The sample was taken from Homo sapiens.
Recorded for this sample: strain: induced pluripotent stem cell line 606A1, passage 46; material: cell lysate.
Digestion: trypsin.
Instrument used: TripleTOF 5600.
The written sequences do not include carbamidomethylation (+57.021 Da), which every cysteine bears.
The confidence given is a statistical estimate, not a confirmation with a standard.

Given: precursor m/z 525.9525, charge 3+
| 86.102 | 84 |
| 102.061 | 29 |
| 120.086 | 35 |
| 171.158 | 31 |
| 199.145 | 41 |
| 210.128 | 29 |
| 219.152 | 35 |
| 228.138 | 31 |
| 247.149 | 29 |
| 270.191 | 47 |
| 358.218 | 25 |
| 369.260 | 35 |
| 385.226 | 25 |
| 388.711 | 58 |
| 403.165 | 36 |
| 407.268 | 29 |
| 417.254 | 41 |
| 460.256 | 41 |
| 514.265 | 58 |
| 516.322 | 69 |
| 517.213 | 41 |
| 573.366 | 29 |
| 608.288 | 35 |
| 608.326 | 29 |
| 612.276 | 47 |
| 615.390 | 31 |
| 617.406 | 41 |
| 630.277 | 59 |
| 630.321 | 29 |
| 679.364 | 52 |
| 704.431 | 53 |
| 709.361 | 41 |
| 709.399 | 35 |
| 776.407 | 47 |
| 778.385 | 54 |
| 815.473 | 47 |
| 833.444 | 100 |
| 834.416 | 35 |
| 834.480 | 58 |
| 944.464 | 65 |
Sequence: VVAVFVQGPAWQFK
Reliability: high
Mods: none; Chemical formula: C78H114N18O17; Cleavages seen: 7 of 13; Protein match: Parafibromin (CDC73, Q6P1J9); Residues: 442-455; Organism: Homo sapiens
Marked peaks:
608.326 y4
679.364 y5
776.407 y6
388.711 y6^2+
833.444 y7
199.145 b2
516.322 b5
615.390 b6
944.464 y8-17
417.254 internal VAVF